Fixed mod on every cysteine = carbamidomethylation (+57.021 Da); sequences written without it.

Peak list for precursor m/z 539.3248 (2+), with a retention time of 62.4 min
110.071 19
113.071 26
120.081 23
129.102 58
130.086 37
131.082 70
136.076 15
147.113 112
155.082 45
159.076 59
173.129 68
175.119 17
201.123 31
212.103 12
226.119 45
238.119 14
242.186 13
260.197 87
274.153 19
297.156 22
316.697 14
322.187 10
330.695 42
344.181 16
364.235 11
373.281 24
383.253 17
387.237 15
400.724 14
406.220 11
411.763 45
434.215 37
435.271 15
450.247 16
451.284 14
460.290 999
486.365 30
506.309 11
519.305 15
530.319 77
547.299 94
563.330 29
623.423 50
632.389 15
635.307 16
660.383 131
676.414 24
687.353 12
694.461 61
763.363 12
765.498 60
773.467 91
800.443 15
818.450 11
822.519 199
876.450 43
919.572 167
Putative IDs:
1. GTPGAAHLIIK (confident, 99%)
Error: +0.8 ppm
Backbone bonds with an ion: 9 of 10
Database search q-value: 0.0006
Protein: Biogenesis of lysosome-related organelles complex 1 subunit 5 (Bloc1s5, Q8R015)
Peaks accounted for: 110.071 = imm H, 129.102 = y(1)-H2O, 130.086 = y(1)-NH3, 131.082 = a(2), 147.113 = y(1), 155.082 = int. PG, 159.076 = b(2), 226.119 = int. PGA, 238.119 = b(3)-H2O, 242.186 = y(2)-H2O, 260.197 = y(2), 297.156 = int. PGAA, 322.187 = int. AHL, 344.181 = b(8)-H2O++, 364.235 = int. HLI, 373.281 = y(3), 383.253 = y(7)++, 400.724 = b(9)-H2O++, 411.763 = y(8)++, 434.215 = int. PGAAH, 435.271 = int. AHLI, 460.290 = y(9)++, 486.365 = y(4), 530.319 = precursor-H2O++, 547.299 = int. PGAAHL, 623.423 = y(5), 687.353 = b(8)-H2O, 694.461 = y(6), 765.498 = y(7), 800.443 = b(9)-H2O, 818.450 = b(9), 822.519 = y(8), 919.572 = y(9)

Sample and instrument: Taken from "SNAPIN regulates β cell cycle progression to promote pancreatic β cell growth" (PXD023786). Material from Mus musculus was analysed. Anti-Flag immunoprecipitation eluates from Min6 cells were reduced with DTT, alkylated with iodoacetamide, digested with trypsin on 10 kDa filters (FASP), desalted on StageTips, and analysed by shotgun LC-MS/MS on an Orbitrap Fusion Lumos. Digestion: trypsin. Spectra were recorded on Orbitrap Fusion Lumos using HCD fragmentation.